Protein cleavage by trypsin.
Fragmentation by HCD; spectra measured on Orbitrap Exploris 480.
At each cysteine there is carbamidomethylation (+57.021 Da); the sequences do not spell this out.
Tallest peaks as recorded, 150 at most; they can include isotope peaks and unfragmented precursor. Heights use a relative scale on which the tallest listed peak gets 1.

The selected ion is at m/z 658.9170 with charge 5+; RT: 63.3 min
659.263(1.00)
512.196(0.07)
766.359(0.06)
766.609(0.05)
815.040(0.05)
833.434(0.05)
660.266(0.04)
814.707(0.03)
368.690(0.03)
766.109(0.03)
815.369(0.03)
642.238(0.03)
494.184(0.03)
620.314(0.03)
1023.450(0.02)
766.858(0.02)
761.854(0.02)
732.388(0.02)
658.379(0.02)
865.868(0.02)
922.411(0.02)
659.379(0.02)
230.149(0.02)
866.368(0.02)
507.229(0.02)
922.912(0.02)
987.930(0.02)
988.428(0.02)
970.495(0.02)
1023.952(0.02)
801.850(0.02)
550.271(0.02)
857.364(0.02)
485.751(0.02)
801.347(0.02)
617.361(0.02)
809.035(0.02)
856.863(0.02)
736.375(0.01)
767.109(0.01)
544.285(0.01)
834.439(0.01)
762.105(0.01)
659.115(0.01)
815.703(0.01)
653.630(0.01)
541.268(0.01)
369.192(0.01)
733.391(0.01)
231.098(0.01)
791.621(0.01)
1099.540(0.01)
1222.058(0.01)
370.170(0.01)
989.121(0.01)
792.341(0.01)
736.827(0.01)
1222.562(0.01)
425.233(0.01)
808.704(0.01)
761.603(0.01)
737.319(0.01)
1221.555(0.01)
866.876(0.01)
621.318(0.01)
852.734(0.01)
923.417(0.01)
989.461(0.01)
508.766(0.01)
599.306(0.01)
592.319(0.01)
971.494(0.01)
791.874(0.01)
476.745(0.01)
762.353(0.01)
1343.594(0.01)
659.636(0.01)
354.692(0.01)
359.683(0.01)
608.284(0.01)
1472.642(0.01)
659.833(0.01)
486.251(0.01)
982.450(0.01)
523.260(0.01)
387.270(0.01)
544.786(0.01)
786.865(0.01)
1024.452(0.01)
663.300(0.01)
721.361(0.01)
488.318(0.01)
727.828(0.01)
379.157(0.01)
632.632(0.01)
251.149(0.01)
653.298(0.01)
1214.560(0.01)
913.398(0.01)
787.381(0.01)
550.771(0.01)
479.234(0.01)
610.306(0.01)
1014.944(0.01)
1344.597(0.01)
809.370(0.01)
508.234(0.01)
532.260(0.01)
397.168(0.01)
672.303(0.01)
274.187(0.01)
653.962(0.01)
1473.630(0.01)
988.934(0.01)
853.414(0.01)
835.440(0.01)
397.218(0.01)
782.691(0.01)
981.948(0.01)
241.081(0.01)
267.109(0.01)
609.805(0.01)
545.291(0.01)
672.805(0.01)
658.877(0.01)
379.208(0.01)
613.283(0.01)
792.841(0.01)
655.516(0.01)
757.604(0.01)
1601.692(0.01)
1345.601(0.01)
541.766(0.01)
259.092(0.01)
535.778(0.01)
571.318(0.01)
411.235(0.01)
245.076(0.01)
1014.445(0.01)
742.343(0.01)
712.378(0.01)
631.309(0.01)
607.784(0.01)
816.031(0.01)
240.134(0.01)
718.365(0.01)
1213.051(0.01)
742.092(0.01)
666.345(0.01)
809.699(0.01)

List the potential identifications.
{"KTPGSGAHLPNGKAMLEEEEDEHTDETLVR": "99%"}

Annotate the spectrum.
y2 at 274.187 | y3 at 387.270 | y4 at 488.318 | y5 at 617.361 | y6 at 732.388 | y7 at 833.434 | y8 at 970.495 | y8²⁺ at 485.751 | y9 at 1099.540 | y9²⁺ at 550.271 | y10 at 1214.560 | y10²⁺ at 607.784 | y11 at 1343.594 | y11²⁺ at 672.303 | y12 at 1472.642 | y12²⁺ at 736.827 | y13 at 1601.692 | y13²⁺ at 801.347 | y14²⁺ at 865.868 | y15²⁺ at 922.411 | y16²⁺ at 987.930 | y17²⁺ at 1023.450 | y21²⁺ at 1221.555 | y21³⁺ at 814.707 | b2 at 230.149 | b8 at 736.375 | b8²⁺ at 368.690 | b9²⁺ at 425.233 | y8-H2O²⁺ at 476.745 | y9-H2O²⁺ at 541.268 | y11-H2O²⁺ at 663.300 | y12-H2O²⁺ at 727.828 | y13-H2O²⁺ at 792.341 | y14-H2O²⁺ at 856.863 | y15-H2O²⁺ at 913.398 | y17-H2O²⁺ at 1014.445 | y21-NH3²⁺ at 1213.051 | b8-H2O at 718.365 | b8-H2O²⁺ at 359.683 | precursor-NH3⁵⁺ at 655.516 | internal ET at 231.098 | internal EE-H2O at 241.081 | internal ED at 245.076 | internal HL at 251.149 | internal EE at 259.092 | internal EH at 267.109 | internal PGSGA at 370.170 | internal GAHL at 379.208 | internal PNGK at 397.218 | internal PGSGAH at 507.229 | b8²⁺+i at 369.192 | y8²⁺+i at 486.251 | internal PGSGAH+i at 508.234 | y9-H2O²⁺+i at 541.766 | y9²⁺+i at 550.771 | y11²⁺+i at 672.805 | y6+i at 733.391 | y13-H2O²⁺+i at 792.841 | y13²⁺+i at 801.850 | y21³⁺+i at 815.040 | y21³⁺+2i at 815.369 | y21³⁺+3i at 815.703 | y7+i at 834.439 | y7+2i at 835.440 | y14-H2O²⁺+i at 857.364 | y14²⁺+i at 866.368 | y14²⁺+2i at 866.876 | y15²⁺+i at 922.912 | y15²⁺+2i at 923.417 | y8+i at 971.494 | y16²⁺+i at 988.428 | y16²⁺+2i at 988.934 | y17-H2O²⁺+i at 1014.944 | y17²⁺+i at 1023.952 | y17²⁺+2i at 1024.452 | y21²⁺+i at 1222.058 | y21²⁺+2i at 1222.562 | y11+i at 1344.597 | y11+2i at 1345.601

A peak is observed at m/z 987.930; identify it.
mz=987.930; ion=y16²⁺; description=the last 16 residues (MLEEEEDEHTDETLVR), charge 2+

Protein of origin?
Anion exchange protein (Q8I8G6, Doryteuthis pealeii), residues 444 to 473.

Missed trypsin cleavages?
The sequence shows 2: after K1 and K13.